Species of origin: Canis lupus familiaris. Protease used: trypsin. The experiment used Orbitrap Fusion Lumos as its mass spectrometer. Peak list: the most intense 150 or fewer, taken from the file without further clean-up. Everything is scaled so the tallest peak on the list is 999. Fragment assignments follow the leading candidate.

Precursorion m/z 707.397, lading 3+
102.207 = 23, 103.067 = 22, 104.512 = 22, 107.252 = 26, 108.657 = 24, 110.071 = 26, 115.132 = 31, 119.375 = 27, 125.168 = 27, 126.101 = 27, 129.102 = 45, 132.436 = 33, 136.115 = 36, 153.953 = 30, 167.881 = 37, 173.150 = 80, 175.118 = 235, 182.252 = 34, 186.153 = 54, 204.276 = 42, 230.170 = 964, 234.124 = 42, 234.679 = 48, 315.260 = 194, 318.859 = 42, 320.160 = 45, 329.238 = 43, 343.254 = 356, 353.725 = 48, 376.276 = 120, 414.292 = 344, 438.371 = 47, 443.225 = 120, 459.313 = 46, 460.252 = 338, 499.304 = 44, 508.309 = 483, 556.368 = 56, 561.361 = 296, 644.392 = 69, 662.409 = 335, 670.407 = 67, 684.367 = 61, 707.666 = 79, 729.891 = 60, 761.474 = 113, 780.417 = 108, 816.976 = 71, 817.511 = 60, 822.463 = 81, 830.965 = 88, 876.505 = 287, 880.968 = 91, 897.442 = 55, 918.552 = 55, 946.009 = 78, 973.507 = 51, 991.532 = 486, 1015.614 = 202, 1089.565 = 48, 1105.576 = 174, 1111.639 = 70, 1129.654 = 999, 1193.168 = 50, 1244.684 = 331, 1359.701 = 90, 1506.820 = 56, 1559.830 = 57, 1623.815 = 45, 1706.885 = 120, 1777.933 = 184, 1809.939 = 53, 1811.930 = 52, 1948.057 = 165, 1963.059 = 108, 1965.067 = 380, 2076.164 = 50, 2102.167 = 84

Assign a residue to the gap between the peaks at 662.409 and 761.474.
The gap is 99.065, which matches valine (V), residue mass 99.068.

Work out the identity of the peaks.
175.118 (y1); 460.252 (y4); 817.511 (y5); 918.552 (y6); 1015.614 (y7); 508.309 (y7^2); 1129.654 (y8); 1244.684 (y9); 1359.701 (y10); 729.891 (y11^2); 1559.830 (y12); 780.417 (y12^2); 1706.885 (y13); 1777.933 (y14); 343.254 (b1); 414.292 (b2); 561.361 (b3); 662.409 (b4); 761.474 (b5); 876.505 (b6); 991.532 (b7); 1105.576 (b8); 830.965 (b11^2); 443.225 (y4-17); 499.304 (y7-18^2); 1111.639 (y8-18); 644.392 (b4-18); 822.463 (b11-17^2); 315.260 (a1); 320.160 (AFT internal); 459.313 (TK[TMT6plex] internal); 556.368 (PTK[TMT6plex] internal); 670.407 (NPTK[TMT6plex] internal); 230.170 (intact tag)

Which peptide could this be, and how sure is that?
[TMT6plex]-LAFTVDDNPTK[TMT6plex]PTSR
Conf.: confident
Competing matches: nothing close